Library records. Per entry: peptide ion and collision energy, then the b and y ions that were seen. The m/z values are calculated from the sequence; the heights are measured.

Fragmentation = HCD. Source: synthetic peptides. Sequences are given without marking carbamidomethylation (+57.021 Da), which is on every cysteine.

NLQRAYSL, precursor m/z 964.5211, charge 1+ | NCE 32
228.1343 35 b2+
356.1928 47 b3+
512.2939 100 b4+
583.3311 27 b5+
609.3355 32 y5+
746.3944 29 b6+
833.4265 36 b7+

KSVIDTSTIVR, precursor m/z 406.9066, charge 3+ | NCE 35
175.1190 86 y1+
194.1394 4 y3++
216.1343 7 b2+
244.6632 2 y4++
272.1605 2 b5++
274.1874 82 y2+
315.2027 25 b3+
387.2714 95 y3+
428.2867 27 b4+
488.3191 100 y4+
543.3137 43 b5+
575.3511 50 y5+
644.3614 11 b6+
676.3988 8 y6+
731.3934 3 b7+
1003.5782 3 y9+

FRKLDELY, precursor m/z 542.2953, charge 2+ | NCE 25
182.0812 20 y1+
295.1652 11 y2+
304.1768 3 b2+
330.6950 6 b5++
395.2163 9 b6++
424.2078 1 y3+
432.2718 2 b3+
451.7584 100 b7++
545.3558 5 b4+
660.3828 10 b5+
780.4138 1 y6+
789.4254 15 b6+
902.5094 14 b7+

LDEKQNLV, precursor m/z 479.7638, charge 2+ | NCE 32
118.0863 32 y1+
229.1183 40 b2+
231.1703 12 y2+
358.1609 9 b3+
364.6823 9 b6++
421.2243 3 b7++
473.2718 4 y4+
486.2558 9 b4+
601.3668 13 y5+
614.3144 22 b5+
728.3574 100 b6+
730.4094 18 y6+
841.4414 11 b7+
845.4363 28 y7+

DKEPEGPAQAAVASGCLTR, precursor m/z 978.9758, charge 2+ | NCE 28
373.1718 10 b3+
599.2672 10 b5+
693.3348 5 y6+
764.3719 15 y7+
792.8936 100 y16++
857.4149 10 y17++
863.4404 10 y8+
921.4623 15 y18++
934.4775 10 y9+
1005.5146 15 y10+
1301.6631 10 y13+
1358.6846 10 y14+
1584.7799 10 y16+

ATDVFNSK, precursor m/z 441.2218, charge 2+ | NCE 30
147.1128 16 y1+
173.0921 37 b2+
234.1448 18 y2+
288.1190 14 b3+
297.6659 1 y5++
348.1878 29 y3+
405.7032 2 y7++
495.2562 60 y4+
594.3246 44 y5+
709.3515 100 y6+
810.3992 15 y7+

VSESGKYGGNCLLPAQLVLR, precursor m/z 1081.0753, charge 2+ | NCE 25
175.1190 17 y1+
288.2030 7 y2+
387.2714 7 y3+
460.2038 4 b5+
500.3555 6 y4+
588.2988 23 b6+
628.4141 5 y5+
699.4512 4 y6+
751.3621 27 b7+
796.5040 100 y7+
808.3835 7 b8+
851.4771 13 y15++
879.9878 8 y16++
909.5880 17 y8+
923.5038 15 y17++
979.4479 7 b10+
988.0251 10 y18++
1022.6721 6 y9+
1031.5411 5 y19++
1182.7028 7 y10+
1252.5626 13 b12+
1296.7456 4 y11+
1353.7671 6 y12+
1365.6467 38 b13+
1410.7886 34 y13+
1573.8519 29 y14+
1987.0317 7 b19+

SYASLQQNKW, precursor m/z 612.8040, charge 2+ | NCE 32
205.0972 53 y1+
251.1026 100 b2+
322.1397 32 b3+
333.1921 19 y2+
408.7218 2 y6++
409.1718 10 b4+
447.2350 19 y3+
522.2559 3 b5+
569.2880 2 y9++
575.2936 17 y4+
650.3144 2 b6+
703.3522 16 y5+
778.3730 2 b7+
816.4363 19 y6+
903.4683 38 y7+
974.5054 54 y8+

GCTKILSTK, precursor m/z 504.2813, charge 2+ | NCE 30
147.1128 100 y1+
218.0594 38 b2+
248.1605 26 y2+
335.1925 31 y3+
395.7553 10 y7++
448.2766 33 y4+
475.7706 34 y8++
560.2861 24 b5+
561.3607 46 y5+
673.3702 21 b6+
689.4556 40 y6+
760.4022 12 b7+
790.5033 84 y7+
861.4499 11 b8+

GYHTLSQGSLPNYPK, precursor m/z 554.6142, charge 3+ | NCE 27
147.1128 2 y1+
244.1656 10 y2+
309.6659 23 y5++
358.1510 2 b3+
366.2080 3 y6++
394.1903 2 b7++
407.2289 5 y3+
422.7010 3 b8++
459.1987 3 b4+
466.2170 4 b9++
521.2719 4 y4+
572.2827 5 b5+
618.3246 100 y5+
628.3069 4 b12++
659.3148 7 b6+
731.4086 11 y6+
758.3650 5 b14++
787.3734 4 b7+
818.4407 7 y7+
844.3948 6 b8+
875.4622 19 y8+
931.4268 13 b9+
1044.5109 3 b10+

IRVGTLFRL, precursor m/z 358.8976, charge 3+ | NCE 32
132.1019 2 y1+
218.1394 2 y3++
270.1924 16 b2+
288.2030 14 y2+
369.2609 2 b3+
426.2823 19 b4+
435.2714 100 y3+
472.2954 3 b8++
527.3300 25 b5+
548.3555 23 y4+
640.4141 1 b6+
649.4032 3 y5+
706.4246 2 y6+

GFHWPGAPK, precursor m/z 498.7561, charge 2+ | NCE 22
147.1128 5 y1+
244.1656 24 y2+
342.1561 36 b3+
372.2242 2 y4+
396.7112 100 y7++
425.7034 3 b8++
469.2769 34 y5+
470.2454 7 y8++
528.2354 19 b4+
655.3562 45 y6+
753.3467 23 b7+
792.4152 6 y7+
850.3995 2 b8+
939.4835 2 y8+

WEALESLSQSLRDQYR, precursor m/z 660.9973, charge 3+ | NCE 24
316.1292 19 b2+
387.1663 9 b3+
466.2408 1 y3+
500.2504 2 b4+
533.2755 1 y8++
576.7914 6 y9++
629.2930 1 b5+
633.3335 4 y10++
676.8495 24 y11++
741.3708 28 y12++
797.9128 26 y13++
833.4314 100 y14++
897.9527 24 y15++

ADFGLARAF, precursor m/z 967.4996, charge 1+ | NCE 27
391.1612 2 b4+
504.2453 4 b5+
575.2824 3 b6+
634.3671 3 y6+
731.3835 8 b7+
781.4355 100 y7+
802.4206 5 b8+